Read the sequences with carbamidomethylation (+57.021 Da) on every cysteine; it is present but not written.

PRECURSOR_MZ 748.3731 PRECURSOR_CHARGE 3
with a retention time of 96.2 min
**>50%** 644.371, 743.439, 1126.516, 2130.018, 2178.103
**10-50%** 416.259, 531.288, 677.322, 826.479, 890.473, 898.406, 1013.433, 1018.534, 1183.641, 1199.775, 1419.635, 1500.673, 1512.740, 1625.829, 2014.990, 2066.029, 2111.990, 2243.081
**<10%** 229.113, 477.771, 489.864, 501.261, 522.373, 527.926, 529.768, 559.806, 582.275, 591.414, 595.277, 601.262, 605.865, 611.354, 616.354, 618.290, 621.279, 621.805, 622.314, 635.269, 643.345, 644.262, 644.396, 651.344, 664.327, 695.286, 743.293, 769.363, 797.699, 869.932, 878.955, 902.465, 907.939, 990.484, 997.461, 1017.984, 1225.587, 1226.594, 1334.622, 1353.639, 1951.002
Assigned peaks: y5 (644.371), b9 (1126.516), y6 (743.439), y17 (2130.018), b12 (1500.673), y16 (2014.990), y4 (531.288), y7 (890.473), y3 (416.259), y17-CH4SO (2066.029), y12 (1512.740), b11^2 (677.322), y7-CH4SO (826.479), y8 (1018.534), y17-H2O (2111.990), y13 (1625.829), y16-CH4SO (1951.002), b10+i (1226.594), b11 (1353.639), b10 (1225.587), b5 (618.290), b8 (997.461), y8-NH3^2 (501.261), b5-NH3 (601.262)
Peptide candidates:
1. IDFNQLHEEVQM[+15.9949]VLDQIR | 0.99
PTMs: oxidation on M12
Formula: C97H155N27O32S
Calculated monoisotopic mass: 2242.1052 Da
Share of listed intensity explained: 67%
Bond coverage: 12 of 17
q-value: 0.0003
Neutral mass: 2242.097 Da
Residues the ladder does not order: F3-Q5, H7-E8, Q16-R18

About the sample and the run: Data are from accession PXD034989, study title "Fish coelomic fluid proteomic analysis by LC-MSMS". Digestion enzyme: trypsin. Source instrument: timsTOF Pro.